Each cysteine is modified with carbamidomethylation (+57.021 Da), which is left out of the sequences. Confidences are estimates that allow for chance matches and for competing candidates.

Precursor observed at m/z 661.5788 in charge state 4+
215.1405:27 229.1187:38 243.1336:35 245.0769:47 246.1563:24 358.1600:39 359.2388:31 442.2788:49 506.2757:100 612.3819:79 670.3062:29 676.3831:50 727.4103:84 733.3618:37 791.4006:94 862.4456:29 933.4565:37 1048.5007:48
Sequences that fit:
1) IENQQGIDNIDEIIDAADGIM[+15.9949]IAR (0.90)
PTMs: oxidation on M21
Formula: C110H183N31O42S
Theoretical neutral mass: 2642.2858 Da
Precursor error: +0.1 ppm
Backbone bonds with an ion: 9 of 23
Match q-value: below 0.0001
Protein match: Pyruvate kinase (pyk, A0AAX1K3G1)
Protein's organism: Streptococcus mutans
Neutral mass: 2642.286 Da
Order not shown by the fragments: I1-E2, N3-G6, I7-I14, D15-A16, G19-I20, A23-R24
Marked peaks: 215.1405 (a2), 229.1187 (internal ID), 243.1336 (b2), 245.0769 (internal DE), 246.1563 (y2), 358.1600 (internal IDE), 359.2388 (y3), 442.2788 (y4-CH4SO), 506.2757 (y4), 612.3819 (y6-CH4SO), 670.3062 (b6), 676.3831 (y6), 727.4103 (y7-CH4SO), 791.4006 (y7), 862.4456 (y8), 1048.5007 (y10)

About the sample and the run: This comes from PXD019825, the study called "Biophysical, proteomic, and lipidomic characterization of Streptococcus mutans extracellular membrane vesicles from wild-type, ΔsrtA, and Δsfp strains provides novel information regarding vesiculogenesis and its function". Sample origin: Streptococcus mutans serotype C. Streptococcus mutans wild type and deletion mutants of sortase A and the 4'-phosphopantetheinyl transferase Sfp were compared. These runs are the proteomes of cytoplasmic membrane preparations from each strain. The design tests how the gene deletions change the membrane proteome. Experimental condition: material: cytoplasmic membrane; medium: Terleckyj defined medium; genotype: srtA deletion. The proteins were cleaved with trypsin. For these measurements the instrument was Q Exactive HF.